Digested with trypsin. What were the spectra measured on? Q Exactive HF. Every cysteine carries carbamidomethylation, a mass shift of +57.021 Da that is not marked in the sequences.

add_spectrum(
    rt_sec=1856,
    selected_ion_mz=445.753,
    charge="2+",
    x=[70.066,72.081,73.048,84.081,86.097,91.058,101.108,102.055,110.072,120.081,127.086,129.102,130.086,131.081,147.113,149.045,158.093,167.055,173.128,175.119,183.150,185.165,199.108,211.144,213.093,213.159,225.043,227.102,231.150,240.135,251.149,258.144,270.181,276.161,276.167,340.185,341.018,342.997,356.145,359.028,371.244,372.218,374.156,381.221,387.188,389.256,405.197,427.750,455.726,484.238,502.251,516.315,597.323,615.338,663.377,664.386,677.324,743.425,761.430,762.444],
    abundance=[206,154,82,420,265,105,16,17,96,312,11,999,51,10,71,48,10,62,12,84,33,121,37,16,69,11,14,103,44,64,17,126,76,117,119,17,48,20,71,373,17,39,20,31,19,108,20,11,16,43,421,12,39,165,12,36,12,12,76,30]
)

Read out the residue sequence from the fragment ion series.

Neutral mass 889.491 Da (precursor m/z 445.753, 2+).

The y series is read from the C-terminus and starts from water plus a proton (19.018):
y1 147.113: +128.095 = K
y2 276.161: +129.048 = E
y3 405.197: +129.036 = E
y4 502.251: +97.054 = P
y5 615.338: +113.087 = L/I
y6 743.425: +128.087 = K
How far from the last y ion to MH+? 147.07 = F

Take a proton (1.007) as the start and read the b series from the N-terminus:
b2 276.167: +275.160 = a gap, perhaps F + K
b3 389.256: +113.089 = L/I

With a calculated mass of 889.491 Da, FKIPEEK is the matched peptide. The masses do not tell L from I, so that choice is not read from the ladders.

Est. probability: 0.99
Fragment matches: 70.066 = immonium P | 84.081 = immonium K-NH3 | 86.097 = immonium L/I | 101.108 = immonium K | 102.055 = immonium E | 120.081 = immonium F | 129.102 = y1-H2O | 130.086 = y1-NH3 | 147.113 = y1 | 258.144 = y2-H2O | 276.161 = y2 | 276.167 = b2 | 340.185 = internal IPE | 356.145 = internal PEE | 371.244 = b3-H2O | 372.218 = y6^2 | 387.188 = y3-H2O | 389.256 = b3 | 405.197 = y3 | 484.238 = y4-H2O | 502.251 = y4 | 597.323 = y5-H2O | 615.338 = y5 | 743.425 = y6